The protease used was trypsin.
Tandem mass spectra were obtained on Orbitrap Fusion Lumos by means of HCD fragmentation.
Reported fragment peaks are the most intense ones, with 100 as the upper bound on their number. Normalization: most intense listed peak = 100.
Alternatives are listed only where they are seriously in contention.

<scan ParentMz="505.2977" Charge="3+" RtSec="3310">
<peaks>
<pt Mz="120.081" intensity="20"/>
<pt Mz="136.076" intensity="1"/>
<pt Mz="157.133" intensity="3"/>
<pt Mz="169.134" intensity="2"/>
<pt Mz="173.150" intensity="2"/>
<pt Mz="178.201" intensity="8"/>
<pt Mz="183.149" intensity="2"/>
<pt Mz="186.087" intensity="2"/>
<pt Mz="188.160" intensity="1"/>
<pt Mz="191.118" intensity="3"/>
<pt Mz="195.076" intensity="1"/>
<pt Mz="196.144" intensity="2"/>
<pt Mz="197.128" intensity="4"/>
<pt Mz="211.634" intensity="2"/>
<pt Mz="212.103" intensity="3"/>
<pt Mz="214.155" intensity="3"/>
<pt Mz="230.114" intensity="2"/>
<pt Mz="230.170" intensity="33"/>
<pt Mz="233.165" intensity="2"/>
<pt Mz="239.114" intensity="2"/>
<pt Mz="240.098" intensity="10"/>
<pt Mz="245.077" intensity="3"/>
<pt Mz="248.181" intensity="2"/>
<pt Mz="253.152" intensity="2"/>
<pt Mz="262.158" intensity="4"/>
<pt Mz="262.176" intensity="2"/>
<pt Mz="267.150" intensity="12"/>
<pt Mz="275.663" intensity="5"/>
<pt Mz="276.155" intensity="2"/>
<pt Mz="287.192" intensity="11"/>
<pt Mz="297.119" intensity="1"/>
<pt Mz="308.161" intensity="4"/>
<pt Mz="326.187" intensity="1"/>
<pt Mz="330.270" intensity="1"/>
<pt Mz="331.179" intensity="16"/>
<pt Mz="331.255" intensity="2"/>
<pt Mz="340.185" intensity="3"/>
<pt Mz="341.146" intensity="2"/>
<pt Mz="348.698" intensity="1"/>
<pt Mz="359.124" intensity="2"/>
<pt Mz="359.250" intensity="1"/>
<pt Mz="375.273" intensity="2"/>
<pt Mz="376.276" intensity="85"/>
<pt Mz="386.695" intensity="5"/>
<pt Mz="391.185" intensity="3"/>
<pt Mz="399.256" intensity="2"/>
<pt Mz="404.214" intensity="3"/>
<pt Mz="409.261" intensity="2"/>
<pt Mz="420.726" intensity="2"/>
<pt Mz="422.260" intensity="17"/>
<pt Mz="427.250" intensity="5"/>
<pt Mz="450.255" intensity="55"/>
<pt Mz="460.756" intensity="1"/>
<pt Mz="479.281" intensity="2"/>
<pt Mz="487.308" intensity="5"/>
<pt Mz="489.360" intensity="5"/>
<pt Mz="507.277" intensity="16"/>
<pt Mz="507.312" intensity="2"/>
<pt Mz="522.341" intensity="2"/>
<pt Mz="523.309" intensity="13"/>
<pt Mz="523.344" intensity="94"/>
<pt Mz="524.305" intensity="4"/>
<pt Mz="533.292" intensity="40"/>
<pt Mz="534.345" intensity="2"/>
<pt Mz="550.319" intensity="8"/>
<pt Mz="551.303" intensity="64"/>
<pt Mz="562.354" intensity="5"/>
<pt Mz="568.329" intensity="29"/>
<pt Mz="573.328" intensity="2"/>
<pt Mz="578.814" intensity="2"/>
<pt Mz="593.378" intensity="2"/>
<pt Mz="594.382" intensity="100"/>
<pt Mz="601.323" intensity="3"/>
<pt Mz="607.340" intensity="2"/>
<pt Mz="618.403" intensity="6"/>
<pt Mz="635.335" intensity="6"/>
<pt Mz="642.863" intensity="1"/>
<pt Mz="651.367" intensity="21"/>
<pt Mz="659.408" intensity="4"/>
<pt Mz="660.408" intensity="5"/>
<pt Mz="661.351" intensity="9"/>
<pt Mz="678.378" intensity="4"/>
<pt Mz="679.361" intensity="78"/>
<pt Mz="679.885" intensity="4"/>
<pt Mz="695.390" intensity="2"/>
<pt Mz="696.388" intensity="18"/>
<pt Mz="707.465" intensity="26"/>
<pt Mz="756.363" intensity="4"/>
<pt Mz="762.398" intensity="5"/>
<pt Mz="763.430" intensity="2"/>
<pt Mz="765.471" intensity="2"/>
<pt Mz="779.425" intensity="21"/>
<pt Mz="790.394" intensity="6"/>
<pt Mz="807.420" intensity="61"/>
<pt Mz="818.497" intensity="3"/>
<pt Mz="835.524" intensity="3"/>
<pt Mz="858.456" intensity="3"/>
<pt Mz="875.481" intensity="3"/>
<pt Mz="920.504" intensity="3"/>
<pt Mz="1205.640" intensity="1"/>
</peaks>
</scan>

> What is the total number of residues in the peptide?
9 residues.

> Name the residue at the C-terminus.
Lysine, i.e. K.

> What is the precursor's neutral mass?
It is 1512.871 Da, since (m/z − 1.00728) × 3 gives that value.

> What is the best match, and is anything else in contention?
1) [TMT6plex]-GYTQQLAFK[TMT6plex]: secure

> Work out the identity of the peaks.
120.081: immonium F, 136.076: immonium Y, 212.103: int(TQ-H2O), 230.114: int(TQ), 230.170: cleaved tag, 262.176: y2²⁺, 287.192: b1, 359.250: y1-NH3, 376.276: y1, 422.260: a2, 450.255: b2, 523.309: a3, 523.344: y2, 524.305: y7-NH3²⁺, 533.292: b3-H2O, 551.303: b3, 594.382: y3, 651.367: a4, 661.351: b4-H2O, 679.361: b4, 707.465: y4, 779.425: a5, 790.394: b5-NH3, 807.420: b5, 818.497: y5-NH3, 835.524: y5, 920.504: b6